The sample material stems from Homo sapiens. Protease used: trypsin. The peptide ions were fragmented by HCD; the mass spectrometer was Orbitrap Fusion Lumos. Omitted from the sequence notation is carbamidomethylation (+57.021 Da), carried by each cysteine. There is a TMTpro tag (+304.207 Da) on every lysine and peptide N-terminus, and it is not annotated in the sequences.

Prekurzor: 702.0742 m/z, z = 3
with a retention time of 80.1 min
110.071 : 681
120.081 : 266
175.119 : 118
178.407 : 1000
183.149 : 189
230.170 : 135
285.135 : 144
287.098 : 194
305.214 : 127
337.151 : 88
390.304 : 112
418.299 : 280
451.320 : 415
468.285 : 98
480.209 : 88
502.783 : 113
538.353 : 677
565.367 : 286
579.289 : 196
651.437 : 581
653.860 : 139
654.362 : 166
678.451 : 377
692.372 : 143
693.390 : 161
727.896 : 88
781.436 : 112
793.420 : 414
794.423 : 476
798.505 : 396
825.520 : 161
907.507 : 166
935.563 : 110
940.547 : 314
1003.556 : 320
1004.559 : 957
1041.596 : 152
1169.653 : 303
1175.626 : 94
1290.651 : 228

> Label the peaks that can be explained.
451.320 is y(1) +K; 538.353 is y(2) +S; 651.437 is y(3) +I; 798.505 is y(4) +F; 935.563 is y(5) +H; 468.285 is y(5)++; 418.299 is b(1) +I; 565.367 is b(2) +F; 678.451 is b(3) +L; 825.520 is b(4) +F; 940.547 is b(5) +D; 1041.596 is b(6) +T; 1169.653 is b(7) +Q; 653.860 is b(8)++ +H; 390.304 is a(1); 285.135 is int(HF); 110.071 is imm H; 120.081 is imm F; 305.214 is whole tag; 654.362 is b(8)++ iso1

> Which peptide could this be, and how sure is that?
* IFLFDTQHFISK | 0.99

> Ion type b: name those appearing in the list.
b1, b2, b3, b4, b5, b6, b7 and b8.

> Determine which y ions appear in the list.
y1, y2, y3, y4 and y5.

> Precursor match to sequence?
The theoretical m/z is 702.0744, which gives an error of -0.3 ppm.